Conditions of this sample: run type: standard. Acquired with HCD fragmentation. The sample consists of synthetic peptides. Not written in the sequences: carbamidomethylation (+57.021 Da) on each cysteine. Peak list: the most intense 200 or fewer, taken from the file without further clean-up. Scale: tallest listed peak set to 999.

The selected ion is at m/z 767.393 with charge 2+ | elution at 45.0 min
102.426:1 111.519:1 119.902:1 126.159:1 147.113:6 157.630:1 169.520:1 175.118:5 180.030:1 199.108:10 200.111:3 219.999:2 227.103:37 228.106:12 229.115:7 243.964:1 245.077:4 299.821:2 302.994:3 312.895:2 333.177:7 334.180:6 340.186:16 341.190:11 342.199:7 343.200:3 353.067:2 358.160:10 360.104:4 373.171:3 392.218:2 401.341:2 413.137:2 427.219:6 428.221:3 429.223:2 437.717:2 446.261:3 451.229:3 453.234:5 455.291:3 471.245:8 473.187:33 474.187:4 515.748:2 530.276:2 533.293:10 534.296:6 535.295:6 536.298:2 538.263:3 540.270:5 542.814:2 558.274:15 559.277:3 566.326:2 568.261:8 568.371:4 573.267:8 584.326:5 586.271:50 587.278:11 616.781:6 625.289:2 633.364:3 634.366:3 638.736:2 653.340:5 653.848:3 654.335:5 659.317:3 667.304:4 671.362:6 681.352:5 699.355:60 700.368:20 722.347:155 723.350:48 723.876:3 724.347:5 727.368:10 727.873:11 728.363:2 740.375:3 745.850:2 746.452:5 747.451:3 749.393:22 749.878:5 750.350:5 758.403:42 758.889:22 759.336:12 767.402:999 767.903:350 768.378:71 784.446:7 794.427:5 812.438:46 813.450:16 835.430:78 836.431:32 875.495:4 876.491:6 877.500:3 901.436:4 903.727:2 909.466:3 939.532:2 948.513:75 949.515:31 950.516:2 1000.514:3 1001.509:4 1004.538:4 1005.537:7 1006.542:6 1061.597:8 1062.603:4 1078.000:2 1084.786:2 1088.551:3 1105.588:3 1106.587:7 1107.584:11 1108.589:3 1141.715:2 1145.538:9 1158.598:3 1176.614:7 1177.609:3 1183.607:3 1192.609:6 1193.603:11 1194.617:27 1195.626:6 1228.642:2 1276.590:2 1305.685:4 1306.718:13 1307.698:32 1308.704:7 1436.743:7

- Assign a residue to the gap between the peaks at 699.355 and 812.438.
  Gap of 113.083 observed, consistent with residue mass 113.084 for leucine or isoleucine (L/I).

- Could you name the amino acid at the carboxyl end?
  Arginine, R.

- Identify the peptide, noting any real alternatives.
  1) LDEDIILPSSFER, probability 99%

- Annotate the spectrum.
  y1	175.12
y3	451.23
y4	538.26
y5	625.29
y6	722.35
y7	835.43
y8	948.51
y9	1061.60
y10	1176.61
y11^2+	653.34
b2	229.12
b3	358.16
b4	473.19
b5	586.27
b6	699.36
b7	812.44
b5-H2O	568.26
b7-H2O	794.43
a5	558.27
a6	671.36
a7	784.45
DE internal	245.08
DII internal	342.20
DED internal	360.10
EDII internal	471.25
DII internal 13C	343.20
b4 13C	474.19
a5 13C	559.28
b5 13C	587.28
y11^2+ 13C	653.85
y6 13C	723.35
y6 13C2	724.35
y7 13C	836.43
y8 13C	949.52
y8 13C2	950.52
y9 13C	1062.60
y10 13C	1177.61